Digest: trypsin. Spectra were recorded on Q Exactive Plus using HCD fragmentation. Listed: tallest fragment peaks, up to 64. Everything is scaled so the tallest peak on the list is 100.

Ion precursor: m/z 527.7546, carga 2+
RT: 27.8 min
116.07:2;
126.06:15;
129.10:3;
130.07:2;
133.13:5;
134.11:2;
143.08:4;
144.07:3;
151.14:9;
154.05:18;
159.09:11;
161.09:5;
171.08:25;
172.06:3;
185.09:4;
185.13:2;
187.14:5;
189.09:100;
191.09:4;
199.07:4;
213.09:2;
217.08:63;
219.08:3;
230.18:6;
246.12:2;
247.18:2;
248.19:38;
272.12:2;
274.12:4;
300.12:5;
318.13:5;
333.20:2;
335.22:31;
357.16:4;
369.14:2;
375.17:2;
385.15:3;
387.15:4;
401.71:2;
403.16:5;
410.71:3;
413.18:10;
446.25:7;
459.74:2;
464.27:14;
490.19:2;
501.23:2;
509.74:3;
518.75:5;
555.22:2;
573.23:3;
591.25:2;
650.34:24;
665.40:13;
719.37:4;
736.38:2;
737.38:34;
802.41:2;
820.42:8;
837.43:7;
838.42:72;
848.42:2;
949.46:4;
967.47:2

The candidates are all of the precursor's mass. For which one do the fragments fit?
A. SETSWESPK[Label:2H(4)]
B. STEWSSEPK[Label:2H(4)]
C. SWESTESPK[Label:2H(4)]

A fits best.

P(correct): 0.99
Fragment matches: 133.13 y1-H2O; 134.11 y1-NH3; 151.14 y1; 159.09 imm(W); 185.09 SP internal; 189.09 a2; 199.07 b2-H2O; 217.08 b2; 230.18 y2-H2O; 246.12 SW-CO internal; 248.19 y2; 274.12 SW internal; 300.12 b3-H2O; 318.13 b3; 335.22 y3; 357.16 TSW-H2O internal; 375.17 TSW internal; 385.15 SWE-H2O internal; 387.15 b4-H2O; 403.16 SWE internal; 410.71 y7-H2O^2+; 446.25 y4-H2O; 464.27 y4; 490.19 SWES internal; 518.75 parent-H2O^2+; 573.23 b5-H2O; 591.25 b5; 650.34 y5; 719.37 y6-H2O; 737.38 y6; 820.42 y7-H2O; 838.42 y7; 949.46 y8-H2O; 967.47 y8